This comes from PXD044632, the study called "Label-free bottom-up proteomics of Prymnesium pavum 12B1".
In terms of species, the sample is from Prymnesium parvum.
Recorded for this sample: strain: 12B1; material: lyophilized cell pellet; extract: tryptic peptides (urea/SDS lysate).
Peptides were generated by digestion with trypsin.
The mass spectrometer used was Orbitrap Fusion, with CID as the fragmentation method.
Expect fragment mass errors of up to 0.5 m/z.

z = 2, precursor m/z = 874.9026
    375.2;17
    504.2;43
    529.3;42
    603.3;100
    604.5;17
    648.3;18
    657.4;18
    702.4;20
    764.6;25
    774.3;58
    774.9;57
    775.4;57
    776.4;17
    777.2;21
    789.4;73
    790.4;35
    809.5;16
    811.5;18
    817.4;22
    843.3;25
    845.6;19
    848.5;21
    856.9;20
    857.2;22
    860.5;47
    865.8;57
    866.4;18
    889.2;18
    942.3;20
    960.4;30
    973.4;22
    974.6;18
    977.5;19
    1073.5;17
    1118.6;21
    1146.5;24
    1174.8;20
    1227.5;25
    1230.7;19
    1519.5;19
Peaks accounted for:
y3 +EAR	375.2
y4 +E	504.2
y5 +V	603.3
y6 +V	702.4
y7 +S	789.4
y8 +A	860.5
y9 +L	973.4
y11 +EQ	1230.7
b5	648.3
b7 +QL	889.2
b8 +A	960.4
b10 +SV	1146.5
b8-H2O	942.3
b11-H2O	1227.5
precursor-H2O^2	865.8
y5 13C	604.5
y7 13C	790.4
ID: TQEC(cam)EQLASVVEEAR (prob. 0.99)
Modified residues: carbamidomethylation on C4
Calculated monoisotopic mass: 1747.8047 Da
Backbone bonds with an ion: 9 of 14
Protein's organism: Prymnesium parvum
Measured neutral mass: 1747.791 Da
Residues the ladder does not order: T1-C4, E13-R15